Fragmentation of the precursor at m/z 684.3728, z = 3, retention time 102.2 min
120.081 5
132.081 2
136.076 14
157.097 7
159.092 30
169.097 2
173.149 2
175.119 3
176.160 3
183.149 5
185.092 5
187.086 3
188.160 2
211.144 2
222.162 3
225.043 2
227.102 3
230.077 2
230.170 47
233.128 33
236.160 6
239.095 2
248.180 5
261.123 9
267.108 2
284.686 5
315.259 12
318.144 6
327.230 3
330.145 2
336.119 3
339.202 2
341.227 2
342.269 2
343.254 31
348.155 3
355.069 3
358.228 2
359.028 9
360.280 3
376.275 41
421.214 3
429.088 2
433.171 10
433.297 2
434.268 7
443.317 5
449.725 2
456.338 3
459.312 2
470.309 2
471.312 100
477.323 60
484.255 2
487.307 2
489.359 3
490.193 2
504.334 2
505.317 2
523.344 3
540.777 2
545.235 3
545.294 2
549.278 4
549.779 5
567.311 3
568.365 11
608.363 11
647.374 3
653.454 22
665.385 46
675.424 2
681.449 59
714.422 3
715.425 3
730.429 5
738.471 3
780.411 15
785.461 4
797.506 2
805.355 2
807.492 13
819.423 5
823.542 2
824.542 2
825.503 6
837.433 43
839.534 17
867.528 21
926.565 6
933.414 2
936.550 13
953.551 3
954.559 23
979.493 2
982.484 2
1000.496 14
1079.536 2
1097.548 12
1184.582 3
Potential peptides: {"[TMT6plex]-IQPLWSPYGDGMTK[TMT6plex]": 0.99}
Modifications: a TMT 6/10/11-plex tag on the N-terminus and a TMT 6/10/11-plex tag on K14; Elemental formula: C89[13C]8H149N19[15N]2O25S; Error: +0.1 ppm; Share of listed intensity explained: 82%; Cleavages seen: 13 of 13; Observed mass: 2050.097 Da
Assigned peaks:
136.076 → imm(Y)
157.097 → internal SP-CO
159.092 → imm(W)
183.149 → internal PL-CO
185.092 → internal SP
211.144 → internal PL
230.077 → internal GDG
230.170 → cleaved tag
233.128 → internal PY-CO
261.123 → internal PY
315.259 → a(1)
318.144 → internal PYG
330.145 → internal SPY-H2O
336.119 → internal YGD
339.202 → internal QPL
343.254 → b(1)
348.155 → internal SPY
376.275 → y(1)
433.171 → internal PYGD
443.317 → a(2)
459.312 → y(2)-H2O
471.312 → b(2)
477.323 → y(2)
484.255 → internal PLWS
490.193 → internal PYGDG
549.278 → y(8)^2
549.779 → y(8)^2 M+1
568.365 → b(3)
608.363 → y(3)
647.374 → y(4)-H2O
653.454 → a(4)
665.385 → y(4)
681.449 → b(4)
780.411 → y(5)
819.423 → y(6)-H2O
837.433 → y(6)
839.534 → a(5)
867.528 → b(5)
926.565 → a(6)
936.550 → b(6)-H2O
954.559 → b(6)
982.484 → y(7)-H2O
1000.496 → y(7)
1079.536 → y(8)-H2O
1097.548 → y(8)
1184.582 → y(9)

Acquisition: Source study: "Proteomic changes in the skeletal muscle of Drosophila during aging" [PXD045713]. Biological source: Drosophila melanogaster. Conditions of this sample: run type: fraction series; strain: w1118; material: thorax (skeletal muscle), male; mixed conditions: age 1 week and 8 weeks; fraction: 9. enzyme=trypsin. The peptide ions were fragmented by HCD; the mass spectrometer was Orbitrap Fusion.